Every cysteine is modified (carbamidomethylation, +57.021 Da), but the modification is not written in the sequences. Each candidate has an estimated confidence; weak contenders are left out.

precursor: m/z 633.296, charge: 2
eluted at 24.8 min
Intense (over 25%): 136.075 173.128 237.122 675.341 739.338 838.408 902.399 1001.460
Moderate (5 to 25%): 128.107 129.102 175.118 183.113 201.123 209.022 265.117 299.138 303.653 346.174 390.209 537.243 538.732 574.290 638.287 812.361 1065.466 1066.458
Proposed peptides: {"VTYYTTM[Oxidation]SGAR": "near certain"}
Modifications: oxidation on M7
Chemical formula: C54H84N14O19S
Intensity explained: 83%
Bonds covered: 7 of 10
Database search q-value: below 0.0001
Measured neutral mass: 1264.577 Da
Annotation: 136.075 (imm. Y), 173.128 (a2), 175.118 (y1), 183.113 (b2-H2O), 201.123 (b2), 237.122 (internal-TY-CO), 265.117 (internal-TY), 346.174 (b3-H2O), 390.209 (y4), 537.243 (y5), 574.290 (y6-CH4SO), 638.287 (y6), 675.341 (y7-CH4SO), 739.338 (y7), 838.408 (y8-CH4SO), 902.399 (y8), 1001.460 (y9-CH4SO), 1065.466 (y9)

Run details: Source organism: Burkholderia sp. H5.7(2011). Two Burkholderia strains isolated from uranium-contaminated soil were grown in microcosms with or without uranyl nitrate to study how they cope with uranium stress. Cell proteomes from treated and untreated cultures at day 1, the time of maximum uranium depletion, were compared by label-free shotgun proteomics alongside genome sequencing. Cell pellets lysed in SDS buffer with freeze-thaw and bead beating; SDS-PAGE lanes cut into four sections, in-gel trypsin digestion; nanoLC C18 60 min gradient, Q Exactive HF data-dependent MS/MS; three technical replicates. For digestion, trypsin was used.